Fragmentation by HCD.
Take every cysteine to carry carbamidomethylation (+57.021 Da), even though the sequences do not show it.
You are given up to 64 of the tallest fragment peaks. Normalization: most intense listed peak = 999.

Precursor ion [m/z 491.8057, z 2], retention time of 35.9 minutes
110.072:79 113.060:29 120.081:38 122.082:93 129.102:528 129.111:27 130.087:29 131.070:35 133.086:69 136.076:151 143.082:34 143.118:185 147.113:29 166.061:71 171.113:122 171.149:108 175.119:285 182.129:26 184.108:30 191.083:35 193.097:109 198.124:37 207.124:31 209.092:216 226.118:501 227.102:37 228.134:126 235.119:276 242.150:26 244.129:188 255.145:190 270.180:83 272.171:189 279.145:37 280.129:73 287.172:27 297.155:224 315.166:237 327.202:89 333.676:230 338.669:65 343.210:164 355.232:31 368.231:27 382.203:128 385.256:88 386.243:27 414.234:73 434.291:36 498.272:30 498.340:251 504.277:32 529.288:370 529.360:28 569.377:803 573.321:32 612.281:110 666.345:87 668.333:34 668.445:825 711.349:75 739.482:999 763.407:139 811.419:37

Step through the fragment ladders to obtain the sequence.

Since the precursor at m/z 491.8057 has charge 2+, its neutral mass is 981.597 Da.

y series, read from the C-terminus, starting from water plus a proton (19.018):
y1 175.119: +156.101 = R
y2 272.171: +97.052 = P
y3 385.256: +113.085 = L/I
y4 498.340: +113.084 = L/I
y5 569.377: +71.037 = A
y6 668.445: +99.068 = V
y7 739.482: +71.037 = A
End of the y ladder to MH+: 243.12 = a gap, perhaps D + K, or R + S

The b ions, taken from the N-terminus, build up from a proton (1.007):
b2 244.129: +243.122 = a gap, perhaps D + K, or R + S
b3 315.166: +71.037 = A
b4 414.234: +99.068 = V

Reading, N- to C-terminus: <gap 243.122>AVALLPR (unresolved stretches are given as masses). Leu and Ile weigh the same, so both are written L.

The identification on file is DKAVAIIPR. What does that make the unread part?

The gap of 243.122 is DK, calculated 243.122.
Its calculated mass is 981.597 Da, and the precursor gives 981.597.

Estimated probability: 99%
Matched peaks: y7 739.482, y6 668.445, y5 569.377, b2-H2O 226.118, y1 175.119, y4 498.340, b3 315.166, b3-H2O 297.155, y2-NH3 255.145, y2 272.171, b2 244.129, internal AV-CO 143.118, internal AV 171.113, y3 385.256, b4 414.234, b2-NH3 227.102, y8²⁺ 434.291, internal AVAI 355.232, a3 287.172, y3-NH3 368.231, internal AVA 242.150